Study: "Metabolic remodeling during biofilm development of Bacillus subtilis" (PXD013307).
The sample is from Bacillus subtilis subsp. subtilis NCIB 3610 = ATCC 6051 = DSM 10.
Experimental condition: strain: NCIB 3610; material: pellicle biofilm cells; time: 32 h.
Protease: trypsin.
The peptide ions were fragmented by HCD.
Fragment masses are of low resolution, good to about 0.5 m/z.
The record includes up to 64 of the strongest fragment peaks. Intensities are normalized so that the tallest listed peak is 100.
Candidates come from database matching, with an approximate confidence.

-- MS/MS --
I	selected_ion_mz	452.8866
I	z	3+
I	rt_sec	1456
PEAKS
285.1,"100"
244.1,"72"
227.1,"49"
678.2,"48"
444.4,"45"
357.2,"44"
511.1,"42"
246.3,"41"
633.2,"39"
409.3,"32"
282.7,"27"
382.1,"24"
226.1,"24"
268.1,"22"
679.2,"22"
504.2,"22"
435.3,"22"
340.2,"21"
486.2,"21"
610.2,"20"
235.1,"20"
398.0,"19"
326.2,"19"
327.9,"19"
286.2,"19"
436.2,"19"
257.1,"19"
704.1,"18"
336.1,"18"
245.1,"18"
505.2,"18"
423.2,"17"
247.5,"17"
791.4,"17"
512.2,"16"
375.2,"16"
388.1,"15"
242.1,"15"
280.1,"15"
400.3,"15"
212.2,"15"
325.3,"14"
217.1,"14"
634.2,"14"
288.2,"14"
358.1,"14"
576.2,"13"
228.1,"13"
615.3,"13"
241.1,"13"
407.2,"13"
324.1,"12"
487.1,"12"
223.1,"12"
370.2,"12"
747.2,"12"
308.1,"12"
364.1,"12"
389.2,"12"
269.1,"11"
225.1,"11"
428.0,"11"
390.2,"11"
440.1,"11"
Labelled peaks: y2 at 246.3, y3 at 375.2, y4 at 504.2, y5 at 633.2, y6 at 747.2, b2 at 285.1, b3 at 382.1, b4 at 511.1, b5 at 610.2, y3-H2O at 357.2, y4-H2O at 486.2, b3-H2O at 364.1, a2 at 257.1, b4+i at 512.2, y5+i at 634.2
Possible peptides: {"FHPEVNEEEVK": "99%"}
PTMs: none
Calculated mass: 1355.6357 Da
Precursor mass error: +1.6 ppm
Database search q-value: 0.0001
Protein: Catabolic NAD-specific glutamate dehydrogenase RocG (rocG, P39633)
Organism: Bacillus subtilis
Neutral mass: 1355.638 Da